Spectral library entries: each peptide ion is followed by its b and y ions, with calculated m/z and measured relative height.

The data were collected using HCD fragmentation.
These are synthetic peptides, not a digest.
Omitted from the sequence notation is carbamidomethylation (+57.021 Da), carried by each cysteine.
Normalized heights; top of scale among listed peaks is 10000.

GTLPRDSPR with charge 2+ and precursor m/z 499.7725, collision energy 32
159.076	1149 "b2"
175.119	3333 "y1"
272.172	804 "y2"
359.204	10000 "y3"
364.190	2184 "b7++"
420.738	690 "y7++"
474.231	1149 "y4"
525.314	460 "b5"
640.341	9541 "b6"
727.385	2184 "y6"
824.426	920 "b8"

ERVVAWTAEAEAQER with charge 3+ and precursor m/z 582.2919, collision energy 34
175.119	4099 "y1"
286.151	500 "b2"
304.162	1600 "y2"
371.206	500 "b6++"
385.219	500 "b3"
421.730	700 "b7++"
432.220	2500 "y3"
452.212	200 "y8++"
484.288	1100 "b4"
503.257	7998 "y4"
555.325	5200 "b5"
632.300	7100 "y5"
703.337	10000 "y6"
741.404	4399 "b6"
832.380	6802 "y7"
842.452	3201 "b7"
903.417	4399 "y8"
913.489	2800 "b8"
1004.464	900 "y9"
1042.532	1300 "b9"
1113.569	300 "b10"
1242.611	200 "b11"

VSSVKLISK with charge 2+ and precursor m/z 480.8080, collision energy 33
147.113	6802 "y1"
187.108	3000 "b2"
234.145	3701 "y2"
274.140	400 "b3"
294.708	600 "y5++"
347.229	1000 "y3"
387.758	3701 "y7++"
431.274	10000 "y8++"
460.313	3701 "y4"
501.303	400 "b5"
588.408	4299 "y5"
614.387	1300 "b6"
687.476	2100 "y6"
727.471	500 "b7"
774.508	5298 "y7"
861.540	7100 "y8"

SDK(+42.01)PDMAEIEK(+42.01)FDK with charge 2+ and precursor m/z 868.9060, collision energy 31
147.113	900 "y1"
262.140	300 "y2"
373.172	7300 "b3"
409.208	1000 "y3"
579.314	2100 "y4"
682.824	1400 "y11++"
708.356	1600 "y5"
767.877	1200 "y12++"
821.440	1400 "y6"
950.483	1700 "y7"
1021.520	2000 "y8"
1152.561	1700 "y9"
1267.588	1200 "y10"
1364.640	10000 "y11"

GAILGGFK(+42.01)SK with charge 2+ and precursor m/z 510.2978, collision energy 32
129.066	200 "b2"
147.113	200 "y1"
234.145	400 "y2"
242.150	5000 "b3"
355.234	400 "b4"
389.727	400 "y7++"
404.250	600 "y3"
551.319	500 "y4"
608.340	1400 "y5"
665.362	10000 "y6"
778.446	5601 "y7"
891.530	400 "y8"

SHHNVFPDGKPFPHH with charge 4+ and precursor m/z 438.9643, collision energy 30
156.077	9102 "y1"
225.098	1400 "b2"
238.604	2900 "b4++"
288.138	5601 "b5++"
293.136	1200 "y2"
312.144	300 "b8+++"
317.658	1600 "y5++"
344.507	2300 "y9+++"
361.672	1500 "b6++"
362.157	2700 "b3"
390.188	7002 "y3"
410.217	1600 "y7++"
467.730	1600 "y8++"
476.200	7798 "b4"
516.257	9902 "y9++"
537.257	700 "y4"
575.268	10000 "b5"
589.791	1000 "y10++"
634.310	8799 "y5"
722.337	900 "b6"
762.405	300 "y6"
819.426	1200 "y7"
934.453	1300 "y8"

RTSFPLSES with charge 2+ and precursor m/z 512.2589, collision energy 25
106.050	2000 "y1"
235.092	1200 "y2"
295.158	3999 "b5++"
322.124	1700 "y3"
345.188	200 "b3"
351.700	1000 "b6++"
395.216	1600 "b7++"
435.209	200 "y4"
459.738	500 "b8++"
492.257	6802 "b4"
532.261	1600 "y5"
589.309	200 "b5"
702.393	10000 "b6"
789.425	7100 "b7"
918.468	3501 "b8"

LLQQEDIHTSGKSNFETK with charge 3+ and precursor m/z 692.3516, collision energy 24
227.175	4092 "b2"
248.160	909 "y2"
355.234	1818 "b3"
549.775	454 "y10++"
618.304	1364 "y11++"
674.846	1818 "y12++"
732.360	1818 "y13++"
796.881	2727 "y14++"
860.910	6362 "y15++"
914.447	454 "b16++"
924.940	10000 "y16++"
981.482	1364 "y17++"

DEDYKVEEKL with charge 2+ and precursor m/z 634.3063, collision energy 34
132.102	1000 "y1"
245.077	3101 "b2"
260.197	10000 "y2"
360.104	3899 "b3"
373.226	200 "y6++"
454.758	500 "y7++"
512.271	300 "y8++"
518.282	600 "y4"
523.167	500 "b4"
576.793	300 "y9++"
617.350	2500 "y5"
745.445	800 "y6"
750.330	700 "b6"
879.373	700 "b7"
908.509	500 "y7"
1008.416	400 "b8"
1023.536	500 "y8"

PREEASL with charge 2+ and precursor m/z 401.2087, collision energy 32
132.102	8101 "y1"
219.134	4299 "y2"
254.161	2000 "b2"
256.627	1500 "b4++"
292.145	2000 "b5++"
335.661	600 "b6++"
383.204	1200 "b3"
512.246	10000 "b4"
583.283	8999 "b5"
670.315	6699 "b6"
704.357	300 "y6"